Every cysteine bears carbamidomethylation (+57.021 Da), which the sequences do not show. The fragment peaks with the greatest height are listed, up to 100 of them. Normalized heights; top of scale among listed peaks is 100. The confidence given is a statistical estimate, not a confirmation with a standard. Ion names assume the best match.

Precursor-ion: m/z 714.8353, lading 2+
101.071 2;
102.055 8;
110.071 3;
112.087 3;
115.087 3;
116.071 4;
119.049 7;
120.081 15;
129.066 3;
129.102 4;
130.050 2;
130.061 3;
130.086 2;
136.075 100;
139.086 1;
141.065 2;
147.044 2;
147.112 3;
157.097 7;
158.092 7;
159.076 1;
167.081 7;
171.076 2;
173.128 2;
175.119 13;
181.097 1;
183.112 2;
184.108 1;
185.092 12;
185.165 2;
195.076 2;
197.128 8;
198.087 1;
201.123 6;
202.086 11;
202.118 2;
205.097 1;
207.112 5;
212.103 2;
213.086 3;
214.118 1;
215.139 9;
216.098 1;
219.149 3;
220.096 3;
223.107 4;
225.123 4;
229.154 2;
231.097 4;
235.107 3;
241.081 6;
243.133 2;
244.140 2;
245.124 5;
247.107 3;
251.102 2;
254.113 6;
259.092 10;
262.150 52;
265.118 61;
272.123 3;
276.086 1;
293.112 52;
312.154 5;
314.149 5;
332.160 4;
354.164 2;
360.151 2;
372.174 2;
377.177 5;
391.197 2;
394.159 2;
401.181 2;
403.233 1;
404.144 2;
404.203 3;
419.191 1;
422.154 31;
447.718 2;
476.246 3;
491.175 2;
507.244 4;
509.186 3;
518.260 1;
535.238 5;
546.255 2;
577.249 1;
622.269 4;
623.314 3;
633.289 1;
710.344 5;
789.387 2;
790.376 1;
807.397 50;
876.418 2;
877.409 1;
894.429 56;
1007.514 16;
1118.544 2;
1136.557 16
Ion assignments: y1 = 175.119, y2 = 262.150, y3 = 377.177, y4 = 476.246, y5 = 623.314, y6 = 710.344, y7 = 807.397, y7 2+ = 404.203, y8 = 894.429, y8 2+ = 447.718, y9 = 1007.514, y10 = 1136.557, b2 = 293.112, b3 = 422.154, b4 = 535.238, b5 = 622.269, y1-NH3 = 158.092, y2-H2O = 244.140, y2-NH3 = 245.124, y3-NH3 = 360.151, y7-H2O = 789.387, y7-NH3 = 790.376, y8-H2O = 876.418, y8-NH3 = 877.409, y10-H2O = 1118.544, b3-H2O = 404.144, a2 = 265.118, a3 = 394.159, a4 = 507.244, int SP-CO = 157.097, int SP-H2O = 167.081, int IS-CO = 173.128, int IS-H2O = 183.112, int SP = 185.092, int IS = 201.123, int SF-CO = 207.112, int EI-CO = 215.139, int EI-H2O = 225.123, int EE-CO = 231.097, int SF = 235.107, int EE-H2O = 241.081, int EI = 243.133, int SPS-H2O = 254.113, int EE = 259.092, int SPS = 272.123, int PSF-H2O = 314.149, int PSF = 332.160, int EEI-H2O = 354.164, int EEI = 372.174, int SPSF = 419.191, int PSFVD = 546.255, int PSFVDS = 633.289, immonium E = 102.055, immonium R-NH3 = 112.087, immonium F = 120.081, immonium Y = 136.075
Top candidate: YEEISPSFVDSR
Confidence in the match: very strong, 99%
Mods: none; Intensity explained: 84%; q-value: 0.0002; Organism: Brugia malayi; Measured neutral mass: 1427.656 Da

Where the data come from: The sample comes from Brugia malayi. The sample: material: microfilariae; time: microfilariae; treatment: PNGase F deglycosylation in 18O water; extract: total tryptic peptides (no enrichment). Peptides were generated by digestion with trypsin. The peptide ions were fragmented by HCD; the mass spectrometer was Q Exactive.